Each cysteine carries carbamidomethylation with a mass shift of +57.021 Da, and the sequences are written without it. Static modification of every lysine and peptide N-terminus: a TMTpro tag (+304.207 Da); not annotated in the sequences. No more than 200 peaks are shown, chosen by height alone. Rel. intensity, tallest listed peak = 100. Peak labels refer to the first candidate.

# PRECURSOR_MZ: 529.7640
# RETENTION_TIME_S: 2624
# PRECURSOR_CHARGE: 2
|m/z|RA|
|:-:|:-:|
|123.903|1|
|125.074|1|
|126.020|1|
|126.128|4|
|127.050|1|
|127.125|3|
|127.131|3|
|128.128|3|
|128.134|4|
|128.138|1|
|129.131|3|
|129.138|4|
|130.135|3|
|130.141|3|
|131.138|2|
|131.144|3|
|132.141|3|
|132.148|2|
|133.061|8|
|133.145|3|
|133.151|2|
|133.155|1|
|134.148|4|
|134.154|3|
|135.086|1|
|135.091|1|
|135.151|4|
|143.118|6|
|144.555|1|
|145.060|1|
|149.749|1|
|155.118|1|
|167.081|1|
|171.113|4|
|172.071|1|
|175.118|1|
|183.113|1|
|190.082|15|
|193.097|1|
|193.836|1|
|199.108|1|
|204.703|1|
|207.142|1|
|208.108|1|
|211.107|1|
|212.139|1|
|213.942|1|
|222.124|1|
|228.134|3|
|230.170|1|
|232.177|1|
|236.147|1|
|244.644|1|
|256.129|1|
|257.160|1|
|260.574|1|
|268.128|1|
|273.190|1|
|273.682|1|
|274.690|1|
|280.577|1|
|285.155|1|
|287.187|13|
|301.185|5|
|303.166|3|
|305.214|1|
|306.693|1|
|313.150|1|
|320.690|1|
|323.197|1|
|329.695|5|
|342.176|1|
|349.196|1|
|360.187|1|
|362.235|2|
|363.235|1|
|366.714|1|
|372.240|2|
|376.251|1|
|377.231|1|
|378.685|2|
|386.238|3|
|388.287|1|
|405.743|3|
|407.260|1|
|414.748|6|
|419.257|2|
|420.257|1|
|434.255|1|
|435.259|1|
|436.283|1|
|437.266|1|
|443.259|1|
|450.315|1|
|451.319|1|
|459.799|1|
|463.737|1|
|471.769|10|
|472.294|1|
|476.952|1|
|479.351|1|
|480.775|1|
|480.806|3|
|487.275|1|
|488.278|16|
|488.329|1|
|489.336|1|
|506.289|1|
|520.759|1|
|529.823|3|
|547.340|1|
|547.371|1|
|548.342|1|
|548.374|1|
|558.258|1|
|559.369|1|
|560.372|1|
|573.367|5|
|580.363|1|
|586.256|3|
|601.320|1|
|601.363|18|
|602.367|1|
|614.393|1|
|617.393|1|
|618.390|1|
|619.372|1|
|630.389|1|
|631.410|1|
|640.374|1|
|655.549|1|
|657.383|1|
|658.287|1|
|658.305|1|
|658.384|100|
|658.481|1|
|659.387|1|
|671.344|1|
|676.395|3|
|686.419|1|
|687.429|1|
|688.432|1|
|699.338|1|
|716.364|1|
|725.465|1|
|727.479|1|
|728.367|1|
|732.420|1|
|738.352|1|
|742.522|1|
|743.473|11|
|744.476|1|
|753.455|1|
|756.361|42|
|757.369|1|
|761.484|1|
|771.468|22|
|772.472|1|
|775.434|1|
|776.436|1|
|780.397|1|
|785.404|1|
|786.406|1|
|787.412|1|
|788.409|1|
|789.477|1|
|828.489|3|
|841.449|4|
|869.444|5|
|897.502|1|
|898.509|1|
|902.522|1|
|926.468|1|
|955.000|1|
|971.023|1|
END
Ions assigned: y(3) (190.082); y(4) (303.166); y(5) (360.187); b(1) (362.235); b(2) (419.257); b(3) (586.256); b(4) (699.338); b(5) (756.361); b(6) (869.444); b(7) (926.468); y(3)-H2O (172.071); y(4)-H2O (285.155); b(3)-H3PO4 (488.278); b(4)-H3PO4 (601.363); b(5)-H3PO4 (658.384); b(5)-H2O (738.352); b(6)-H3PO4 (771.468); b(7)-H3PO4 (828.489); a(3) (558.258); a(4) (671.344); a(5) (728.367); a(6) (841.449); precursor-H3PO4++ (480.775); precursor-H2O++ (520.759); internal LG-CO (143.118); internal LG (171.113); internal GLG (228.134); whole tag (305.214); tag reporter (126.128); tag reporter (127.125); tag reporter (127.131); tag reporter (128.128); tag reporter (128.134); tag reporter (128.138); tag reporter (129.131); tag reporter (129.138); tag reporter (130.135); tag reporter (130.141); tag reporter (131.138); tag reporter (131.144); tag reporter (132.141); tag reporter (132.148); tag reporter (133.145); tag reporter (133.151); tag reporter (133.155); tag reporter (134.148); tag reporter (134.154); tag reporter (135.151); b(2) isotope (420.257); b(4)-H3PO4 isotope (602.367); b(5)-H3PO4 isotope (659.387); b(5) isotope (757.369); b(6)-H3PO4 isotope (772.472)
Best hit: GGS(ph)LGLGGG
Certainty: secure
Modifications: phosphorylation on S3 | Formula: C35[13C]7H73N10[15N]2O17P | Precursor error: +0.4 ppm | Matched intensity: 70% | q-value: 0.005 | Source protein: Ephrin-B3 (EFNB3, Q15768) | Protein positions: 272-280 | Taxon: Homo sapiens | Residues the ladder does not order: none

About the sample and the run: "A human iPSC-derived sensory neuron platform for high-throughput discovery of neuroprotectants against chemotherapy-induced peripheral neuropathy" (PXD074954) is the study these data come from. Sampled organism(s): Homo sapiens. Sample details: run type: fraction series; extract: Fe-NTA phosphopeptide enrichment; fraction: 2. Proteolysis was carried out with trypsin. Instrument and fragmentation method: Orbitrap Ascend, HCD.